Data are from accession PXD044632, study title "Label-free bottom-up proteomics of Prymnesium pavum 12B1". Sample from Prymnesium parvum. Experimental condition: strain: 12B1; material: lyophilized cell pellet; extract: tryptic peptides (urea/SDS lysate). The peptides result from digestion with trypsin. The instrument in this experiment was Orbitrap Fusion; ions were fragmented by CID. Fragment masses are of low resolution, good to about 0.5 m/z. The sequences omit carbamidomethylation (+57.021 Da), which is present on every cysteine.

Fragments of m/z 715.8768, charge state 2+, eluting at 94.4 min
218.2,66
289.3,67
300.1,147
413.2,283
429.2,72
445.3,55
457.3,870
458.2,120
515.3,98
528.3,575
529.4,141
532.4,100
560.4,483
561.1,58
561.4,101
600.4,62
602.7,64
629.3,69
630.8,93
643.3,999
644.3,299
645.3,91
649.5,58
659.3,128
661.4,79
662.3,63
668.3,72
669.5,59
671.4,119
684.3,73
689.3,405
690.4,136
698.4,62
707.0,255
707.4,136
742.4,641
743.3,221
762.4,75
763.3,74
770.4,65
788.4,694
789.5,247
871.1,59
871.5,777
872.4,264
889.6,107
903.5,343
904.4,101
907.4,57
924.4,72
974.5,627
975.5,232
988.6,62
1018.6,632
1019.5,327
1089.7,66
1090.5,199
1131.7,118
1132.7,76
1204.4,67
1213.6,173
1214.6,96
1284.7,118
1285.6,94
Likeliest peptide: GLELFEVDAPAAAK 0.99
Modifications: none
Mass error: -4.4 ppm
Cleavages seen: 11 of 13
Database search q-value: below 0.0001
From protein: SUI1 domain-containing protein (AB1Y20_002849, A0AB34JAJ4)
Residues: 141-154
Organism: Prymnesium parvum
Stretches of unproven order: G1-L2, P10-A11
Matched peaks: 643.3 [y(7)]; 457.3 [y(5)]; 871.5 [y(9)]; 788.4 [b(7)]; 742.4 [y(8)]; 1018.6 [y(10)]; 974.5 [b(9)]; 528.3 [y(6)]; 560.4 [b(5)]; 689.3 [b(6)]; 903.5 [b(8)]; 1019.5 [y(10) 13C]; 644.3 [y(7) 13C]; 413.2 [b(4)]; 872.4 [y(9) 13C]; 707.0 [p-18(2+)]; 789.5 [b(7) 13C]; 975.5 [b(9) 13C]; 743.3 [y(8) 13C]; 1213.6 [b(12)]; 300.1 [b(3)]; 529.4 [y(6) 13C]; 690.4 [b(6) 13C]; 458.2 [y(5) 13C]; 671.4 [b(6)-18]; 1284.7 [b(13)]; 1131.7 [y(11)]; 904.4 [b(8) 13C]; 532.4 [a(5)]; 1214.6 [b(12) 13C]; 1285.6 [b(13) 13C]; 630.8 [y(12)(2+)]; 661.4 [a(6)]; 1132.7 [y(11) 13C]; 289.3 [y(3)]; 218.2 [y(2)]; 770.4 [b(7)-18]